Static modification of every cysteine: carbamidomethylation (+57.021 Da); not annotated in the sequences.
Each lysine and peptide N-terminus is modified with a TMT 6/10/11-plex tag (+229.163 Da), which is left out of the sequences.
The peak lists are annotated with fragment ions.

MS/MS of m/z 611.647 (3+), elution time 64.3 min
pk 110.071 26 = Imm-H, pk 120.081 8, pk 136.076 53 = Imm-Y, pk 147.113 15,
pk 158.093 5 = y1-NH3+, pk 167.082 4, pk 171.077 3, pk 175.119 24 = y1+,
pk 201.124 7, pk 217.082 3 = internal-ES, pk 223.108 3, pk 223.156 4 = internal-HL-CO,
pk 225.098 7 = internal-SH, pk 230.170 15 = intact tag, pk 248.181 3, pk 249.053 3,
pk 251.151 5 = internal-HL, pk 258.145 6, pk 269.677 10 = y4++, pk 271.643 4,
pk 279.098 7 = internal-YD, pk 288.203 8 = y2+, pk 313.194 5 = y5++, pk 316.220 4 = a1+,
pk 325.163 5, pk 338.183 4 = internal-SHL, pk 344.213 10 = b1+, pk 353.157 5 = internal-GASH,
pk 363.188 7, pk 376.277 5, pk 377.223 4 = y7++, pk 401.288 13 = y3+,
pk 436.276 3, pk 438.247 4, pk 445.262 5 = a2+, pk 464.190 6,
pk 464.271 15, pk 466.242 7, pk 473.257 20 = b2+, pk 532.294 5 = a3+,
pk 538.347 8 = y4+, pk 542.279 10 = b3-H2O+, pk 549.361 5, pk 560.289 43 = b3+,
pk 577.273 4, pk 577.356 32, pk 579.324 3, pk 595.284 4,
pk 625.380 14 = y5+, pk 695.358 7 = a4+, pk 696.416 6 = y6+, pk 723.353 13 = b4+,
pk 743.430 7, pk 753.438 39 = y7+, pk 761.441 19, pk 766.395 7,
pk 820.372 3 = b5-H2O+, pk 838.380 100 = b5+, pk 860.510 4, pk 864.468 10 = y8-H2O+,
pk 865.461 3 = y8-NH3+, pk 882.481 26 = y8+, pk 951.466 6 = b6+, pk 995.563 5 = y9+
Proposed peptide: NESYDIQ[Deamidated]GASHLLR
Estimated probability: 0.99
Mods: deamidation on Q7 | Calculated monoisotopic mass: 1831.9267 Da | Share of listed intensity explained: 73% | Source protein: AT02348p (UQCR-C2, Q9VV75) | Residues: 65-78 | Protein's organism: Drosophila melanogaster

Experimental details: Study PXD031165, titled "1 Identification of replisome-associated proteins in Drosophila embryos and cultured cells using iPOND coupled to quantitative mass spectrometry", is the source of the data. Sample source (organism): Drosophila melanogaster. The sample: extract: iPOND streptavidin pull-down of EdU-labelled nascent chromatin; multiplexed conditions: EdU pulse and thymidine chase replicates. Digest: trypsin. Which fragmentation method? HCD.